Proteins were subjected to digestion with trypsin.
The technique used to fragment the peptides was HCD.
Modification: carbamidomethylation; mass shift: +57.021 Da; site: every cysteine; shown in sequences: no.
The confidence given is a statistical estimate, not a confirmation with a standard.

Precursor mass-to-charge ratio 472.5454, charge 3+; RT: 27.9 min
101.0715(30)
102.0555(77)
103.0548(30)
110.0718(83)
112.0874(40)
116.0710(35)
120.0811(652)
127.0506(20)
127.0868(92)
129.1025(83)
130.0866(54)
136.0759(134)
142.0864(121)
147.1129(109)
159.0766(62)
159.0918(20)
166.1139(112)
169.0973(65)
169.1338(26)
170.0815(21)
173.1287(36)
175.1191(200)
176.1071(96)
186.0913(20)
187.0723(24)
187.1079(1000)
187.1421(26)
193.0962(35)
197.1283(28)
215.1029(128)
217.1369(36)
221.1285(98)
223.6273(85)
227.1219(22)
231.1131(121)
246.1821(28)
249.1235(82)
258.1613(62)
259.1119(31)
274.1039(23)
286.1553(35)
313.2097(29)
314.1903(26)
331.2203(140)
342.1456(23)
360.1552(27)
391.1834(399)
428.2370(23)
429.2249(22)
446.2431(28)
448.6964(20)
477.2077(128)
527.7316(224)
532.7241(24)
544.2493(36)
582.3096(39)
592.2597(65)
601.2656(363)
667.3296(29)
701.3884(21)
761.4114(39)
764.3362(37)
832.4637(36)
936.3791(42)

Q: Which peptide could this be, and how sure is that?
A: DVFTGDGYDDRR
Match confidence: confident, 99%

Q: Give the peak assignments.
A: 187.1079 = a2+, 120.0811 = F immonium, 391.1834 = y6++, 601.2656 = y10++, 527.7316 = y9++, 175.1191 = y1+, 331.2203 = y2+, 136.0759 = Y immonium, 477.2077 = y8++, 215.1029 = b2+, 231.1131 = internal-FT-H2O, 166.1139 = y2++, 221.1285 = internal-FT-CO, 223.6273 = y3++, 249.1235 = internal-FT, 592.2597 = y10-H2O++, 159.0766 = internal-TG, 936.3791 = y8-NH3+, 112.0874 = R-NH3 immonium, 764.3362 = y6-NH3+, 544.2493 = y4-NH3+, 313.2097 = y2-H2O+, 446.2431 = y3+, 314.1903 = y2-NH3+, 274.1039 = internal-TGD, 428.2370 = y3-H2O+, 429.2249 = y3-NH3+, 448.6964 = y7++

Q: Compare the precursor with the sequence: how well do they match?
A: The computed m/z is 472.5444; the error is therefore +2.2 ppm.

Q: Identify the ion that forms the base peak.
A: At m/z 187.1079 the ion is a2+, which denotes the first 2 residues (DV), charge 1+, minus CO.

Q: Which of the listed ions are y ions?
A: y1, y2, y3, y6, y7, y8, y9 and y10.

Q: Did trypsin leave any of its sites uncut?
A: After R11; 1 in total.